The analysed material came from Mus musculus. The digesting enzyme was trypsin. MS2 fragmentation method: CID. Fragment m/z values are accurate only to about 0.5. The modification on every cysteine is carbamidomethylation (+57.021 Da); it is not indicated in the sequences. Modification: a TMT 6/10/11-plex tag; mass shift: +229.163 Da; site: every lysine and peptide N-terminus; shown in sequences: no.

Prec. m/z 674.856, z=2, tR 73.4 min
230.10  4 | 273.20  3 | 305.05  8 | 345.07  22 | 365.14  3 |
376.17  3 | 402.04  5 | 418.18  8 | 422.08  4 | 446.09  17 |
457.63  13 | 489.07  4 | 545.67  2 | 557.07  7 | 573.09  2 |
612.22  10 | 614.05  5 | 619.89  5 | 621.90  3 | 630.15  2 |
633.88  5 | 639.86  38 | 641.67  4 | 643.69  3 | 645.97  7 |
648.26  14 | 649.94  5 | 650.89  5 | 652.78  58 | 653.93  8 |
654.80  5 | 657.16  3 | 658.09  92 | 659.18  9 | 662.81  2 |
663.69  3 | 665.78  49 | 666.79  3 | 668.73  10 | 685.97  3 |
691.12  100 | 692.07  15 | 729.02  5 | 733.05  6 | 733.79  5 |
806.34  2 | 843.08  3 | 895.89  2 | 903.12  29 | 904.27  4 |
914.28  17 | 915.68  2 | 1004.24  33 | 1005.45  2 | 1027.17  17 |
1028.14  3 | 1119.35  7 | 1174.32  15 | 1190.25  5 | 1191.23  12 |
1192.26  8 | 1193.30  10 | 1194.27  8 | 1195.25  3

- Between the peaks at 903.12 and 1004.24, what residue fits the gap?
  The residue matching the gap of 101.12 is threonine (T), residue mass 101.05.

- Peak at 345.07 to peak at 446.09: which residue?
  Measured gap 101.02 versus residue mass 101.05: a match to threonine (T).

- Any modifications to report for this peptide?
  No reportable modification.

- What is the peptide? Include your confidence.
  1) DTPDANAIFR 0.99

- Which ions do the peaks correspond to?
  y2-NH3+ 305.05, b1+ 345.07, a2+ or y3-NH3+ 418.18, b2+ 446.09, y4-NH3+ 489.07, a4+ 630.15, b4+ 658.09, b4+ M+1 659.18, precursor-H2O++ 665.78, y6+ 691.12, y6+ M+1 692.07, b5+ 729.02, y7+ 806.34, b6+ 843.08, y8+ 903.12, y8+ M+1 904.27, b7+ 914.28, y9+ 1004.24, b8+ 1027.17, b8+ M+1 1028.14, b9+ 1174.32

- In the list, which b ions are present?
  b1, b2, b4, b5, b6, b7, b8 and b9.

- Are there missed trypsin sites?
  Zero.

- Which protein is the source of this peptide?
  Ras GTPase-activating protein 2 (Rasa2, P58069), residues 387 to 396.